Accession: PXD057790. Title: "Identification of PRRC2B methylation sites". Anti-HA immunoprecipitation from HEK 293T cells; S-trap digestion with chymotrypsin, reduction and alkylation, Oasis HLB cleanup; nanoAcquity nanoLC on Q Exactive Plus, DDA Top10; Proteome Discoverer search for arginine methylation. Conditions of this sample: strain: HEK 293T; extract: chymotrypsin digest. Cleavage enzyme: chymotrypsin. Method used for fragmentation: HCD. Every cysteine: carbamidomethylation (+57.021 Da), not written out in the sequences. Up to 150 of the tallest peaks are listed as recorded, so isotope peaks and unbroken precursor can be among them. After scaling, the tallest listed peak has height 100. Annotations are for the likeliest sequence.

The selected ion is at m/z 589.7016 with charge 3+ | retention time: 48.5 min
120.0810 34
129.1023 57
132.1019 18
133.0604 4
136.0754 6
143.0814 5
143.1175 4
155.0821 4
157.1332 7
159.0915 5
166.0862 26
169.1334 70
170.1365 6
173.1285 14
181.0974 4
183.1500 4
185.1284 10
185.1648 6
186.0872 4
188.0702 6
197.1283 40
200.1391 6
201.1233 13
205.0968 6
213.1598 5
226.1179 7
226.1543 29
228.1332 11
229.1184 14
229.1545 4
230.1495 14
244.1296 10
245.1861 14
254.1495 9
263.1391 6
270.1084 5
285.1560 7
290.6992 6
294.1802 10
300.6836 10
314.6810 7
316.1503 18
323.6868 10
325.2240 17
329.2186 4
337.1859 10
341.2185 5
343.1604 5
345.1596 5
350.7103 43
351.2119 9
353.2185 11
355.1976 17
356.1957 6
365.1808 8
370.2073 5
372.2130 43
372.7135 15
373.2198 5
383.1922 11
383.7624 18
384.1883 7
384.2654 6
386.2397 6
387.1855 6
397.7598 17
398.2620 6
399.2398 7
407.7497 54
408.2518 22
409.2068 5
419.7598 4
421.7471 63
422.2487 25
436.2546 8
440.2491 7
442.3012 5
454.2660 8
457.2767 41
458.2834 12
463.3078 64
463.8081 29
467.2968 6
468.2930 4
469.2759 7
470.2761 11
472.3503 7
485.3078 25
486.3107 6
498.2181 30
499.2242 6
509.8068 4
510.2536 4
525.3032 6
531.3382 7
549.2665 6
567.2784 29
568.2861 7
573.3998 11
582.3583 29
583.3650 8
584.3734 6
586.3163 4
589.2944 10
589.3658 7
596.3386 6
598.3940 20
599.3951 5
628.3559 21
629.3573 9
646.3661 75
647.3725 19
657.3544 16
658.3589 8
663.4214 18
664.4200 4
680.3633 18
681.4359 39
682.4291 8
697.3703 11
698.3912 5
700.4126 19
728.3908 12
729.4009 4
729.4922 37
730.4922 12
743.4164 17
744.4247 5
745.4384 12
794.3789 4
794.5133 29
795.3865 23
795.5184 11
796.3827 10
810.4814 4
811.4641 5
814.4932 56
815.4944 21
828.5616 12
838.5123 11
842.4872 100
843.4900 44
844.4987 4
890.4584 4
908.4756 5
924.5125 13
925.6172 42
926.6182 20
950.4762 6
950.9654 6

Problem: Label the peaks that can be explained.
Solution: [(132.1019, "y1"), (245.1861, "y2"), (472.3503, "y4"), (573.3998, "y5"), (729.4922, "y7"), (828.5616, "y8"), (925.6172, "y9"), (463.3078, "y9²⁺"), (531.3382, "b4"), (646.3661, "b5"), (323.6868, "b5²⁺"), (743.4164, "b6"), (372.2130, "b6²⁺"), (842.4872, "b7"), (421.7471, "b7²⁺"), (470.2761, "b8²⁺"), (628.3559, "b5-H2O"), (314.6810, "b5-H2O²⁺"), (814.4932, "a7"), (254.1495, "int PVG"), (294.1802, "int PVP"), (329.2186, "int VTK"), (353.2185, "int VPVG"), (386.2397, "int GVTK"), (409.2068, "int DPVP"), (442.3012, "int TKVI"), (454.2660, "int PVGVT"), (582.3583, "int PVGVTK"), (120.0810, "imm F"), (372.7135, "b6²⁺ isotope"), (422.2487, "b7²⁺ isotope"), (463.8081, "y9²⁺ isotope"), (583.3650, "int PVGVTK isotope"), (584.3734, "int PVGVTK 2nd isotope"), (629.3573, "b5-H2O isotope"), (647.3725, "b5 isotope"), (730.4922, "y7 isotope"), (744.4247, "b6 isotope"), (815.4944, "a7 isotope"), (843.4900, "b7 isotope"), (844.4987, "b7 2nd isotope"), (926.6182, "y9 isotope")]

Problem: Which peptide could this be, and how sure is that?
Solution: RKVFDPVPVGVTKVIL - 0.99

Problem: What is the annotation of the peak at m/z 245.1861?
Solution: The peak at m/z 245.1861 belongs to y2, i.e. the last 2 residues (IL), charge 1+.

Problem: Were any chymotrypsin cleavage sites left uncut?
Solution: 1, on the C-terminal side of F4.

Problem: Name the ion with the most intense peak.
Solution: m/z 842.4872 = b7; the first 7 residues (RKVFDPV), charge 1+.

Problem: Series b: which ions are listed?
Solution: b4, b5, b6, b7 and b8.